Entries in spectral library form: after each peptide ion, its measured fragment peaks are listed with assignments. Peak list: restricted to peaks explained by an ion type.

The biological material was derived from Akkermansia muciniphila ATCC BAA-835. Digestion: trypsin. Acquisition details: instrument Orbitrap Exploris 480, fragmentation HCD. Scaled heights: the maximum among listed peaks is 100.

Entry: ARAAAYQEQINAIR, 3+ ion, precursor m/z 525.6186
101.071;37% [Q immonium]
102.055;20% [E immonium]
136.076;77% [Y immonium]
175.119;28% [y1]
240.097;10% [int(QE-H2O)]
258.109;9% [int(QE)]
288.203;24% [y2]
299.174;7% [int(INA)]
302.664;9% [b6(2+)]
359.241;19% [y3]
366.692;10% [b7(2+)]
370.219;9% [b4]
413.262;16% [a5]
431.213;9% [b8(2+)]
441.257;100% [b5]
456.255;12% [y4-NH3]
473.283;87% [y4]
576.325;28% [a6]
586.368;81% [y5]
604.320;99% [b6]
697.401;22% [y6-NH3]
704.383;10% [a7]
714.426;55% [y6]
732.378;54% [b7]
826.445;13% [y7-NH3]
833.427;13% [a8]
843.469;55% [y7]
861.422;30% [b8]
954.499;10% [y8-NH3]
989.481;21% [b9]
Estimated confidence: 0.99

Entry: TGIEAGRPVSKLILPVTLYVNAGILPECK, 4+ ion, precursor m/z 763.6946
102.055;20% [E immonium]
129.102;47% [y1-H2O]
136.076;92% [Y immonium]
250.123;14% [y2]
272.161;12% [b3]
298.177;9% [int(PVT)]
476.217;100% [y4]
589.300;36% [y5]
661.894;9% [b13(2+)]
685.362;18% [b7]
702.387;12% [y6]
718.438;17% [b14(2+)]
759.409;73% [y7]
816.496;17% [b16(2+)]
830.444;32% [y8]
858.016;46% [b17-H2O(2+)]
867.023;59% [b17(2+)]
881.486;12% [b9]
914.566;14% [b18-H2O(2+)]
923.565;59% [b18(2+)]
927.459;11% [y9-NH3]
944.488;56% [y9]
1005.096;24% [b19(2+)]
1043.563;21% [y10]
1175.673;11% [b23(2+)]
1206.632;10% [y11]
1435.852;10% [b14]
Estimated confidence: 0.90